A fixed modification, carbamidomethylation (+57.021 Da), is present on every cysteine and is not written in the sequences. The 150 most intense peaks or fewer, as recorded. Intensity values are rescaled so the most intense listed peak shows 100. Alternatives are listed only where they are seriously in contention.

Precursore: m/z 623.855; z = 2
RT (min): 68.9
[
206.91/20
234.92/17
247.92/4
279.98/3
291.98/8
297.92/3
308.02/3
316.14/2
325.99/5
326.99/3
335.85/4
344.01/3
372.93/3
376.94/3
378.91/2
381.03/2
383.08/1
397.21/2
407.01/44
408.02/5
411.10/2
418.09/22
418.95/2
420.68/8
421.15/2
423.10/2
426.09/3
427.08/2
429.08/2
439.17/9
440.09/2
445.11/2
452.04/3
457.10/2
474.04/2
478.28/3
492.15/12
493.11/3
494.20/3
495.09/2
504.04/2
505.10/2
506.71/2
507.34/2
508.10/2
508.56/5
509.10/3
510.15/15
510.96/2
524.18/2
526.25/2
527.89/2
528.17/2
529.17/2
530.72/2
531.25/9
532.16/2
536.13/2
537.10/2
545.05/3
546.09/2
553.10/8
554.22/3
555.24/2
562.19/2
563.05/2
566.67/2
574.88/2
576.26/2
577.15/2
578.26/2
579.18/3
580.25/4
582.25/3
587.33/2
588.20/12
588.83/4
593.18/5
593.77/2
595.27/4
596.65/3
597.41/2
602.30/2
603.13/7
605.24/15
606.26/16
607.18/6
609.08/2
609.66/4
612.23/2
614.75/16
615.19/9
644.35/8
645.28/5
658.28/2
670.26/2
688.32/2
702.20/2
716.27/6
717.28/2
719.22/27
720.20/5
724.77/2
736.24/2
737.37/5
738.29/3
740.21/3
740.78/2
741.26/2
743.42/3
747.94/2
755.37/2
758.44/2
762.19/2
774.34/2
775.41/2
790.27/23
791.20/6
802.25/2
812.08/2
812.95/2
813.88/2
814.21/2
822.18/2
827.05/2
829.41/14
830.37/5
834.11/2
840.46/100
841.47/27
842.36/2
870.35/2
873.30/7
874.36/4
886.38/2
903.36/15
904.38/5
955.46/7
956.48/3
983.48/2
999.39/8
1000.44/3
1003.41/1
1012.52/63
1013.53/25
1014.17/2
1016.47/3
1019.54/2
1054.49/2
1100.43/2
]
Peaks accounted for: 418.09 (y4), 531.25 (y5), 644.35 (y6), 743.42 (y7), 840.46 (y8), 955.46 (y9), 1012.52 (y10), 588.20 (y11++), 234.92 (b2), 291.98 (b3), 407.01 (b4), 504.04 (b5), 603.13 (b6), 716.27 (b7), 829.41 (b8), 886.38 (b9), 999.39 (b10), 206.91 (a2), 614.75 (prec-H2O++), 408.02 (b4 isotope), 418.95 (y4 isotope), 532.16 (y5 isotope), 717.28 (b7 isotope), 830.37 (b8 isotope), 841.47 (y8 isotope), 956.48 (y9 isotope), 1000.44 (b10 isotope), 1013.53 (y10 isotope)
Assignment: AYGDPVLLGITK (confidence 99%)
Modifications: none; Theoretical neutral mass: 1245.6969 Da; Bonds covered: 10 of 11; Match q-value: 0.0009; Specificity: one end was not made by the enzyme; Order not fixed by the main ion series: T11-K12

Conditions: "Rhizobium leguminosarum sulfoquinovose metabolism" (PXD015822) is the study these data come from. organism=Rhizobium cf. leguminosarum. The sample: material: whole cell lysate; treatment: sulfoquinovose. The proteins were cleaved with trypsin. Setup: LTQ Orbitrap Elite, CID. Expect fragment mass errors of up to 0.5 m/z.